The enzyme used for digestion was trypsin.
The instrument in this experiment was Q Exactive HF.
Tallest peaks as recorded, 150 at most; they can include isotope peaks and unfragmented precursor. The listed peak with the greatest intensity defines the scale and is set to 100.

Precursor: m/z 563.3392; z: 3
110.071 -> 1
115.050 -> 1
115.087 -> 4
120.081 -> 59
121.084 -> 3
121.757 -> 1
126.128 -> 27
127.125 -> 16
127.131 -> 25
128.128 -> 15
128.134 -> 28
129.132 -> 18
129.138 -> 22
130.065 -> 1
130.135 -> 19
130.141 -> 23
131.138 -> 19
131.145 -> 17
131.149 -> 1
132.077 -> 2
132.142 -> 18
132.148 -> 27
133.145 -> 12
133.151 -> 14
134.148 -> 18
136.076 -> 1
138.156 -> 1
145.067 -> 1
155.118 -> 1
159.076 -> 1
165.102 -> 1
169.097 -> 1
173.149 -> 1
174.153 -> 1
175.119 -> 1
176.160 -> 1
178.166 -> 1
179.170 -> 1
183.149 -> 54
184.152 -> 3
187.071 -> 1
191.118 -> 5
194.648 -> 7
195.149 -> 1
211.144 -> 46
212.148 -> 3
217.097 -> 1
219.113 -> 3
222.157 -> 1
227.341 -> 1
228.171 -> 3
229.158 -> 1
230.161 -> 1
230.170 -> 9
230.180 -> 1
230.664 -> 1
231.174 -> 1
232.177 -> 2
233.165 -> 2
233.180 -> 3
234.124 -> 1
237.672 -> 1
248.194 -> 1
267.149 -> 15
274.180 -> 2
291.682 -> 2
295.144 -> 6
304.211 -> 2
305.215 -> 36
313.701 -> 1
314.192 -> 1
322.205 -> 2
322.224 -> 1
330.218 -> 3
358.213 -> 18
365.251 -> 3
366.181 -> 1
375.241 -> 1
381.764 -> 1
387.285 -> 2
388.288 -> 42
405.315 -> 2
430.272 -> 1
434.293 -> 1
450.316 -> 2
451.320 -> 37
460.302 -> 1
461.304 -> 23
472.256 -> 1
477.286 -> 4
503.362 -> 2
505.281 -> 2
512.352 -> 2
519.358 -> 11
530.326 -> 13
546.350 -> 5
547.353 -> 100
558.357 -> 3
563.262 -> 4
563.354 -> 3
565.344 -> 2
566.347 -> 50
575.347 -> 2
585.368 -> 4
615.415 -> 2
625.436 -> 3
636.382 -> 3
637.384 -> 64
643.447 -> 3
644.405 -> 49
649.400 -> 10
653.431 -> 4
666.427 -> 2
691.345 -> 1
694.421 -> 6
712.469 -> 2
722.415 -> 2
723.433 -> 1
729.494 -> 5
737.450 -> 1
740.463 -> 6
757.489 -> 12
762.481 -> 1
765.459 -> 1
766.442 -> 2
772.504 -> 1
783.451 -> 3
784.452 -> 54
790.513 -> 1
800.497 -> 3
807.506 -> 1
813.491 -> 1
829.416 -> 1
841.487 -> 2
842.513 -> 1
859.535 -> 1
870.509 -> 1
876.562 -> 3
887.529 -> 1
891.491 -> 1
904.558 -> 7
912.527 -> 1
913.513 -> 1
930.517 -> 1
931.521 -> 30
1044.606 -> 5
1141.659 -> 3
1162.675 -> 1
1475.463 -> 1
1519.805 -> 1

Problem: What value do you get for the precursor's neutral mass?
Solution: From (m/z − 1.00728) × 3 we get 1686.996 Da.

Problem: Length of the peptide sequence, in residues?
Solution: It contains 9 residues.

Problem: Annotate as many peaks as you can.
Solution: b2 at 547.353, y3 at 637.384, F immonium at 120.081, y4 at 784.452, internal-PL-CO at 183.149, y2 at 566.347, b3 at 644.405, internal-PL at 211.144, y1 at 451.320, whole tag at 305.215, y5 at 931.521, reporter ion at 128.134, reporter ion at 126.128, reporter ion at 132.148, reporter ion at 127.131, reporter ion at 130.141, reporter ion at 129.138, reporter ion at 131.138, reporter ion at 130.135, reporter ion at 129.132, reporter ion at 134.148, reporter ion at 132.142, internal-PLF at 358.213, reporter ion at 131.145, reporter ion at 127.125, reporter ion at 128.128, internal-FF-CO at 267.149, reporter ion at 133.151, b2-NH3 at 530.326, b4 at 757.489, reporter ion at 133.145, a2 at 519.358, b5 at 904.558, b4-NH3 at 740.463, internal-FF at 295.144, internal-FA-CO at 191.118, y6 at 1044.606, a4 at 729.494, y7 at 1141.659, a5 at 876.562, internal-K[+304.2071]PL at 643.447, internal-PL-CO M+1 at 184.152, internal-PL M+1 at 212.148, F immonium M+1 at 121.084, internal-FA at 219.113, b2(2+) at 274.180, internal-PLFF at 505.281, y4-H2O at 766.442, b3-NH3(2+) at 314.192, y5-H2O at 913.513, b5-NH3 at 887.529, internal-PLFFAD at 691.345, b3-H2O(2+) at 313.701, internal-FFA at 366.181, y1-NH3 at 434.293, internal-K[+304.2071]PLF at 790.513, reporter ion at 131.149, internal-AD-CO at 159.076, internal-AD at 187.071

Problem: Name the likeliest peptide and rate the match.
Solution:
  NK[+304.2071]PLFFADK[+304.2071]: 0.99

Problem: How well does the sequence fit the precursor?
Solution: Taking 563.3391 as the calculated m/z, the error equals +0.2 ppm.

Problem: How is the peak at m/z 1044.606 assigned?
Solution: The ion y6 gives the peak at m/z 1044.606; it corresponds to the last 6 residues (LFFADK), charge 1+.

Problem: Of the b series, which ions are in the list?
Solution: b2, b3, b4 and b5.

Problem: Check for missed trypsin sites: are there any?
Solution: No.